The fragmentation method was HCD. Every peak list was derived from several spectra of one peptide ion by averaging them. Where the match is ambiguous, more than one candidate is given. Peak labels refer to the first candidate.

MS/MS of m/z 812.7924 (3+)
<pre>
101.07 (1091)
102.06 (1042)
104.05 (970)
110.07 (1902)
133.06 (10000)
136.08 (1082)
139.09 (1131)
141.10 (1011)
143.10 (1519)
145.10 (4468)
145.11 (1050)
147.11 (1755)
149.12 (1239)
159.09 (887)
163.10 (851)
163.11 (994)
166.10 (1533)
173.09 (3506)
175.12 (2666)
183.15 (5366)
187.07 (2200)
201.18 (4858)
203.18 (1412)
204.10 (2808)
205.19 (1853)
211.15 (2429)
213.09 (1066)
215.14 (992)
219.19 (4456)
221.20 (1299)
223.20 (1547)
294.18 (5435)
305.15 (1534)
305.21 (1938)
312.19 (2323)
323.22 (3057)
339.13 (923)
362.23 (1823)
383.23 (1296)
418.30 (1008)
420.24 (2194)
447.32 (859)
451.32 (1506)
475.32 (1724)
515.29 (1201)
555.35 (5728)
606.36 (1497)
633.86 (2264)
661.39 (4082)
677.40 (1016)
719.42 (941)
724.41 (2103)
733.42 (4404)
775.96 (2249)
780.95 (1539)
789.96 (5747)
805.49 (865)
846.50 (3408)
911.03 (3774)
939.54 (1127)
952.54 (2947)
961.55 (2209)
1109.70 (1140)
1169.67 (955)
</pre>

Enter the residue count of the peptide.
Its length is 18 residues.

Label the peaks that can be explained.
133.06: y1
204.10: y2
305.15: y3
515.29: y5
362.23: b1
475.32: b2
606.36: b3
677.40: b4
1109.70: b5
555.35: b5^2+
661.39: b7^2+
733.42: b9^2+
789.96: b10^2+
846.50: b11^2+
911.03: b12^2+
961.55: b13^2+
187.07: y2-NH3
724.41: b9-H2O^2+
780.95: b10-H2O^2+
952.54: b13-H2O^2+
447.32: a2
145.10: int(TA-CO)
173.09: int(TA)
183.15: int(PI-CO)
211.15: int(PI)
213.09: int(PD)
215.14: int(IT)
294.18: int(TPI-H2O)
312.19: int(TPI)
383.23: int(PITA)
102.06: E immonium
104.05: M immonium
305.21: tag ion

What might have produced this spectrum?
[+304.2054]-GLMAK[+304.2054]PDGSIIETPITAN
Confidence: 99%
Lower-ranked matches: -

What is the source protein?
DNA-directed RNA polymerase subunit beta' (rpoC, P0A8T7), residues 745 to 762.

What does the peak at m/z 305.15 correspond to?
Ion: y3. m/z: 305.15. Corresponds to the last 3 residues (TAN), charge 1+.

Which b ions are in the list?
b1, b2, b3, b4, b5, b7, b9, b10, b11, b12 and b13.

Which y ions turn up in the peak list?
y1, y2, y3 and y5.